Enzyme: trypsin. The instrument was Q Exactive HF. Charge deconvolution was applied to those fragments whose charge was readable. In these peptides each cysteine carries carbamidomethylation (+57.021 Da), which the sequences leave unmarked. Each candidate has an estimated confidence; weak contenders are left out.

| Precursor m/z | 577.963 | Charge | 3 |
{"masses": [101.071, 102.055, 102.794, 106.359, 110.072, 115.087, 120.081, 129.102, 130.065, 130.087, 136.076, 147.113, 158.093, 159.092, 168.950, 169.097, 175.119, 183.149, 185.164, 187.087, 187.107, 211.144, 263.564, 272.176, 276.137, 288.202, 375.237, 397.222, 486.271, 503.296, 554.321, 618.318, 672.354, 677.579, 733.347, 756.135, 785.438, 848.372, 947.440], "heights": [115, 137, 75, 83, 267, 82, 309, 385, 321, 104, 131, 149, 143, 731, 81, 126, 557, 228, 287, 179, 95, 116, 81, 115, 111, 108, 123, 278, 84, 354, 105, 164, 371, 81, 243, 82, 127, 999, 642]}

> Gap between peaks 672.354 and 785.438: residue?
The distance between the peaks is 113.084, which fits the residue mass of leucine or isoleucine (L/I), 113.084.

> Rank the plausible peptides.
  M[Oxidation]KPIWIVDDDQSIR | 99%

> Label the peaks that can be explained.
101.071: Q immonium, 158.093: y1-NH3, 159.092: W immonium, 175.119: y1, 183.149: internal PI-CO, 211.144: internal PI, 276.137: b2, 288.202: y2, 375.237: y3, 397.222: internal PIW, 486.271: b4, 503.296: y4, 618.318: y5, 672.354: b5, 733.347: y6, 785.438: b6, 848.372: y7, 947.440: y8

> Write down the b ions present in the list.
b2, b4, b5 and b6.